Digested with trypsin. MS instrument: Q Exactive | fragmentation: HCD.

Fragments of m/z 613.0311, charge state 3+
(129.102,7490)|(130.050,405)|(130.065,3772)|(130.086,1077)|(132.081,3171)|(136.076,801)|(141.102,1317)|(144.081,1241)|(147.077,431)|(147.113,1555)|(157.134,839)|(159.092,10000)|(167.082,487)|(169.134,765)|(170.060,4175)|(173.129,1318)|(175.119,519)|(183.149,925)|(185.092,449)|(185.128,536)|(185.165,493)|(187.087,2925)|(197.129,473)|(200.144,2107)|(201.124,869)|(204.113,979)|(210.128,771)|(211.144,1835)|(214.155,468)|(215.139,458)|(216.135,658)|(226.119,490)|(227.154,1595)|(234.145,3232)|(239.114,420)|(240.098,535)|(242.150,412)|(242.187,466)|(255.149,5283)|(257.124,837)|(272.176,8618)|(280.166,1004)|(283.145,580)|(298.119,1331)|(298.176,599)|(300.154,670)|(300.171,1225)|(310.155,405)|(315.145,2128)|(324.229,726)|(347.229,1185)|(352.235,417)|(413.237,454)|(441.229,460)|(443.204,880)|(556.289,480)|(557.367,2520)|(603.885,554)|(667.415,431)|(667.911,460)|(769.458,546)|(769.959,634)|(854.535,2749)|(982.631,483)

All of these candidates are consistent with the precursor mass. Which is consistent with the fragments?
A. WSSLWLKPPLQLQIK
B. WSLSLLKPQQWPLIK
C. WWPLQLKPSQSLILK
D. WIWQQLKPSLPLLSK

D. Ion matches (b and y): 1 for A, 1 for B, 1 for C and 8 for D.

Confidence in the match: 0.99
Peak annotations: immonium W = 159.092, a2 = 272.176, y1-18 = 129.102, y2 = 234.145, y8 = 854.535, y5 = 557.367, y1 = 147.113, b2 = 300.171, y3 = 347.229, y1-17 = 130.086, internal-PSL-18 = 280.166, internal-WQQ = 443.204, internal-LPL = 324.229, y2-18 = 216.135, y13^2+ isotope = 769.959, internal-PSL = 298.176, y13^2+ = 769.458, y9 = 982.631, internal-IWQQ = 556.289, y12-17^2+ = 667.911, y12-18^2+ = 667.415